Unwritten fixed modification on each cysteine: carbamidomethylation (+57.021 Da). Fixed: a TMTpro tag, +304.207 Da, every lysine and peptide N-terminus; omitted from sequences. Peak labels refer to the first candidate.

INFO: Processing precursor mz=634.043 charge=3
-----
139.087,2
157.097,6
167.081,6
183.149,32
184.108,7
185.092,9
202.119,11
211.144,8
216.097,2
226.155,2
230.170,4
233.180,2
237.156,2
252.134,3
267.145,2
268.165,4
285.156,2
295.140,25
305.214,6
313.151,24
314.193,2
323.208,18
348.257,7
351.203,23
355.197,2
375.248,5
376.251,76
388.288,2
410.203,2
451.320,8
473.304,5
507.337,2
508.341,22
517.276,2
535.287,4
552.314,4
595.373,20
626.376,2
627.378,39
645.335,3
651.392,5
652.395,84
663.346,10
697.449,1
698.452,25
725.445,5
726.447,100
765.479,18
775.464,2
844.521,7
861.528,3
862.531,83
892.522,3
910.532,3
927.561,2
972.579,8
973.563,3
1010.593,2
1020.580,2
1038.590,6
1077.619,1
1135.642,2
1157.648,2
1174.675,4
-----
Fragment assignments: 451.32 (y1+) | 508.34 (y2+) | 595.37 (y3+) | 652.40 (y4+) | 765.48 (y5+) | 862.53 (y6+) | 1077.62 (y8+) | 1174.68 (y9+) | 376.25 (b1+) | 473.30 (b2+) | 627.38 (b4+) | 726.45 (b5+) | 910.53 (b7+) | 1038.59 (b8+) | 1135.64 (b9+) | 844.52 (y6-H2O+) | 972.58 (y7-H2O+) | 973.56 (y7-NH3+) | 1157.65 (y9-NH3+) | 892.52 (b7-H2O+) | 1020.58 (b8-H2O+) | 348.26 (a1+) | 698.45 (a5+) | 1010.59 (a8+) | 157.10 (GV internal) | 167.08 (PS-H2O internal) | 183.15 (PI-CO internal) | 185.09 (PS internal) | 211.14 (PI internal) | 216.10 (SQ internal) | 252.13 (PPG internal) | 268.17 (PIG internal) | 295.14 (PSQ-H2O internal) | 313.15 (PSQ internal) | 351.20 (PPGV internal) | 355.20 (PIGS internal) | 410.20 (PSQP internal) | 535.29 (PPGVPS internal) | 305.21 (whole tag)
Suggested sequence: APPGVPSQPIGSGK (99%)
PTMs: only the fixed ones
Cleavages seen: 12 of 13
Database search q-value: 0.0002
Protein match: Isoform 4 of Dynamin-1 (Dnm1, P21575-4)
Species: Rattus norvegicus
Neutral mass: 1899.107 Da

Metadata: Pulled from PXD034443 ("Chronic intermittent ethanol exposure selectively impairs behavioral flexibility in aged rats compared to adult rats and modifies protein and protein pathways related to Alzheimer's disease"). Taxon: Rattus norvegicus. Conditions of this sample: material: hippocampus; time: aged (70 weeks old at start); tmt mix: ethanol gavage and water gavage rats; fraction: 8. Protein cleavage by trypsin. The data come from Q Exactive HF.